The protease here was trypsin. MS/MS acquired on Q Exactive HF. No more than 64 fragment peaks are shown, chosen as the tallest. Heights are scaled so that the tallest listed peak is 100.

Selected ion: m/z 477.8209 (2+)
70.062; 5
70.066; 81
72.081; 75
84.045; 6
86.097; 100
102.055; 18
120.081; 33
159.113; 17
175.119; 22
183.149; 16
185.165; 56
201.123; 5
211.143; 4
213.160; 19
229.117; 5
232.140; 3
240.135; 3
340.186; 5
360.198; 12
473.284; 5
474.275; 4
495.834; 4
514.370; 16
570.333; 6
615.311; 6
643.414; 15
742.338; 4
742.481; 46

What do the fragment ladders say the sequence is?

Neutral mass 953.627 Da (precursor m/z 477.8209, 2+).

y series, C-terminal residue first, counted from water plus a proton (19.018):
y1 175.119: +156.101 = R
y(n) 514.370: +339.251 = an unassigned stretch
y(n) 643.414: +129.044 = E
y(n) 742.481: +99.067 = V
The gap from the last y ion to the whole peptide (MH+) is 212.15, which corresponds to a gap consistent with L/I + V

The steps fix [gap 212.15]VE[gap 339.251]R, where a mass stands for residues that they leave open.

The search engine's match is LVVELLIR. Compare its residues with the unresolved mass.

LV accounts for the 212.15 gap (calc. 212.152).
LLI accounts for the 339.251 gap (calc. 339.252).
Calculated mass 953.627 Da; observed 953.627 Da.

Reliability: 0.98
Peak annotations:
86.10  immonium L/I
72.08  immonium V
185.17  a2
742.48  y6
175.12  y1
213.16  b2
102.06  immonium E
514.37  y4
643.41  y5
84.05  immonium E-H2O
229.12  internal VE
201.12  internal VE-CO